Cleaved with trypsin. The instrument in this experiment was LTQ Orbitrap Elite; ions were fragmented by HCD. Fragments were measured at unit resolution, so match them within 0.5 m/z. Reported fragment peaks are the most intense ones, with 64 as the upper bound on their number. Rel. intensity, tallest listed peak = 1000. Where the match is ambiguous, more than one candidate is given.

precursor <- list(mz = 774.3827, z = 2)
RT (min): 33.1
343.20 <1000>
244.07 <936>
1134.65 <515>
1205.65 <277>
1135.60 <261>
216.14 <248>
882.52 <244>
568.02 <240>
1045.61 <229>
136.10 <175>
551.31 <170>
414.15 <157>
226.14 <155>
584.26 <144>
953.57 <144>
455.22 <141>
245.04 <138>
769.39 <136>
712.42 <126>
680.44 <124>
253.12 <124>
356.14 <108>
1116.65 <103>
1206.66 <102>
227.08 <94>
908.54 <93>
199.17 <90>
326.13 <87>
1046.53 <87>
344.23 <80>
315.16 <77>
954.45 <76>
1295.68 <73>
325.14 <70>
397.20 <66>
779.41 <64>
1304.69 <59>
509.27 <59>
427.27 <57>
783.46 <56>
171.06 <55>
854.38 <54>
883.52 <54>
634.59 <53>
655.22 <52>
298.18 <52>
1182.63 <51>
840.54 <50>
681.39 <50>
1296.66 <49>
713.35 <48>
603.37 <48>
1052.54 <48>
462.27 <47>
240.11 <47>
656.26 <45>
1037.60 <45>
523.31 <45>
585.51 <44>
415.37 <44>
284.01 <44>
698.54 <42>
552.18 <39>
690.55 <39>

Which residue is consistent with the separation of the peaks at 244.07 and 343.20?
Gap: 99.13 | Match: valine (V) | Residue mass: 99.07

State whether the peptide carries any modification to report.
None.

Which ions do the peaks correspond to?
253.12	y2+ +YA
551.31	y5+ +KGL
680.44	y6+ +E
779.41	y7+ +V
908.54	y8+ +E
1037.60	y9+ +E
1134.65	y10+ +P
568.02	y10++
1205.65	y11+ +A
603.37	y11++
1304.69	y12+ +V
244.07	b2+ +NE
343.20	b3+ +V
414.15	b4+ +A
769.39	b7+ +PEE
1182.63	b11+
1295.68	b12+ +L
1116.65	y10-H2O+
226.14	b2-H2O+
325.14	b3-H2O+
326.13	b3-NH3+
397.20	b4-NH3+
216.14	a2+
315.16	a3+
840.54	a8+
136.10	Y immonium
552.18	y5+ iso1
681.39	y6+ iso1
1135.60	y10+ iso1
1206.66	y11+ iso1
1296.66	b12+ iso1

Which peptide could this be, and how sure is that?
* NEVAPEEVEKGLYA (prob. 0.99)